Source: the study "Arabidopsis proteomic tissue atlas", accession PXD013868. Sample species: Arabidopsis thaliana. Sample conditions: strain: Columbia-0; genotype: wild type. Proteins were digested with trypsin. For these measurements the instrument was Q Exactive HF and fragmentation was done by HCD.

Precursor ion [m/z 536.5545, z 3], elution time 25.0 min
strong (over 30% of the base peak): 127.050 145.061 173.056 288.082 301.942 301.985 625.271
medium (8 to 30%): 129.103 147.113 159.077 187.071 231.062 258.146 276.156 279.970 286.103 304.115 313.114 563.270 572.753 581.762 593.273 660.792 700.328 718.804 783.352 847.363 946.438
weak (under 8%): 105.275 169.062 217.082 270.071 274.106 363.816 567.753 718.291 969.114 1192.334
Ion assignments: [(147.113, "y1 +K"), (276.156, "y2 +E"), (563.270, "y5 +GTE"), (700.328, "y6 +H"), (847.363, "y7 +M[+15.9949]"), (946.438, "y8 +V"), (581.762, "y10 2+ +SE"), (625.271, "y11 2+ +S"), (660.792, "y12 2+ +A"), (173.056, "b2 +GD"), (288.082, "b3 +D"), (129.103, "y1-H2O"), (258.146, "y2-H2O"), (572.753, "y10-H2O 2+"), (593.273, "y11-CH4SO 2+"), (270.071, "b3-H2O"), (145.061, "a2"), (159.077, "internal AS"), (187.071, "internal DA"), (217.082, "internal SE"), (231.062, "internal DD"), (274.106, "internal DAS"), (286.103, "internal SSE-H2O"), (304.115, "internal SSE")]
Match: GDDASSEVM[+15.9949]HGTEEK
Posterior probability: 99%
PTMs: oxidation on M9
Calculated monoisotopic mass: 1606.6417 Da
Intensity explained: 66%
Backbone bonds with an ion: 10 of 14
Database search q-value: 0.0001
Measured neutral mass: 1606.642 Da